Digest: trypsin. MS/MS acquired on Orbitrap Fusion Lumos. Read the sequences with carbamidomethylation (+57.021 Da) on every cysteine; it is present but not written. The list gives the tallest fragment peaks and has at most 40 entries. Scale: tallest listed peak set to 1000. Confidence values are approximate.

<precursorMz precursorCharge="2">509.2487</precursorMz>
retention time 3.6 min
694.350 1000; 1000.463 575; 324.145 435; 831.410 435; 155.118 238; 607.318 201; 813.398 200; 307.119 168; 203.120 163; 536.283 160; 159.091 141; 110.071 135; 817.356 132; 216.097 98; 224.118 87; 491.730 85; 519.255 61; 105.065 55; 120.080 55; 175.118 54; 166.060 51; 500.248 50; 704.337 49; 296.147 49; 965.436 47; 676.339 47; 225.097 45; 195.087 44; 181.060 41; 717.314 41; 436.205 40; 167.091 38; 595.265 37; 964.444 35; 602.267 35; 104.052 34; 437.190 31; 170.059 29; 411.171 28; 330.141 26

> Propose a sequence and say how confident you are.
1) WHSAPYTR, high

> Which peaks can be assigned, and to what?
| m/z | ion |
|---|---|
| 110.071 | immonium H |
| 159.091 | immonium W |
| 175.118 | y_1 |
| 225.097 | int HS |
| 296.147 | a_2 |
| 324.145 | b_2 |
| 519.255 | y_4-17 |
| 536.283 | y_4 |
| 607.318 | y_5 |
| 676.339 | y_6-18 |
| 694.350 | y_6 |
| 813.398 | y_7-18 |
| 831.410 | y_7 |

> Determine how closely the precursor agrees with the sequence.
The m/z calculates to 509.2487, so the error is 0.0 ppm.

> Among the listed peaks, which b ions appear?
b2.

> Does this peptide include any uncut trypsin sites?
None were missed.

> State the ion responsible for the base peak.
Ion: y_6. m/z: 694.350. Corresponds to the last 6 residues (SAPYTR), charge 1+.